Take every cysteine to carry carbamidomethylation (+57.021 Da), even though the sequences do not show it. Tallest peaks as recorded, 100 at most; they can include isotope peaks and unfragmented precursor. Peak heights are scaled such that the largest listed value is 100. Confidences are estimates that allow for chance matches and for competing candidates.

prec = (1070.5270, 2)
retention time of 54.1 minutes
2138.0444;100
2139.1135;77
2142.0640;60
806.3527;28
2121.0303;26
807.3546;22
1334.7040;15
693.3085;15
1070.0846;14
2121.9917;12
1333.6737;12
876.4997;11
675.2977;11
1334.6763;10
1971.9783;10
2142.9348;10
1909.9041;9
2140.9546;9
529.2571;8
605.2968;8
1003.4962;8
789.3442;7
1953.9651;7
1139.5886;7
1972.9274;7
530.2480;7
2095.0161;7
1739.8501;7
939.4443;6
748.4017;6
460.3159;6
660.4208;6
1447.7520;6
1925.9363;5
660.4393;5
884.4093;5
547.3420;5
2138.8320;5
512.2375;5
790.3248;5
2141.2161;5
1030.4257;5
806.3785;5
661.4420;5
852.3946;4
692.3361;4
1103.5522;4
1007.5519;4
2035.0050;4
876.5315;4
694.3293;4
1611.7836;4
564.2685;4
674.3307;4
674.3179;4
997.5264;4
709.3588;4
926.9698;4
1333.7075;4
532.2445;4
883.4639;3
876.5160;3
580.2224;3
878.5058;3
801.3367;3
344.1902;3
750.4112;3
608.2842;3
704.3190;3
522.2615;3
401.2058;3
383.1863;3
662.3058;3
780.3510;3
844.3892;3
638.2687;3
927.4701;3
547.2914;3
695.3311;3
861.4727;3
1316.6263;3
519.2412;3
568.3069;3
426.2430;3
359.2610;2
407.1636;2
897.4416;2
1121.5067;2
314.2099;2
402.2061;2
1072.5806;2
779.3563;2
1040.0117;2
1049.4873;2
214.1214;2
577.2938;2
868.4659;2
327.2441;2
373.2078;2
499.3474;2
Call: DATLQ[+0.9840]YNPQTMSELSTLVK
Posterior probability: 0.90
Modified residues: deamidation on Q5; Chemical formula: C92H150N22O34S; Calculated mass: 2139.0406 Da; Mass error: -0.5 ppm; Matched intensity: 16%; Cleavages seen: 12 of 18; Measured neutral mass: 2139.039 Da; Stretches of unproven order: D1-A2, P8-T10, S12-E13, L17-K19
Labelled peaks: y3 +LVK 359.2610, y4 +T 460.3159, y5 +S 547.3420, y6 +L 660.4208, y8 +SE 876.4997, y9 +M 1007.5519, y12 +PQT 1333.7075, y13 +N 1447.7520, y15 +Q[+0.9840]Y 1739.8501, y16(2+) +L 926.9698, y17 +T 1953.9651, b4 401.2058, b5 +Q[+0.9840] 530.2480, b6 +Y 693.3085, b4-H2O 383.1863, b5-H2O 512.2375, b6-H2O 675.2977, b7-H2O 789.3442, b7-NH3 790.3248, a4 373.2078, y16(2+) isotope 927.4701

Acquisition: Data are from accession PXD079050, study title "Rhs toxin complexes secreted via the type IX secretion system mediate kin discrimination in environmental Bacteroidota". Organism(s): Chryseobacterium nematophagum. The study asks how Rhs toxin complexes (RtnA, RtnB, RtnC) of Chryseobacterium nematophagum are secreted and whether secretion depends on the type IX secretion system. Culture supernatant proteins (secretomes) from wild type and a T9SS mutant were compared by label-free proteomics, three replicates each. Conditions of this sample: material: culture supernatant (secreted proteins); genotype: wild type; time: overnight culture; extract: TCA precipitation. The digestion used trypsin. Mass spectrometer used: timsTOF HT.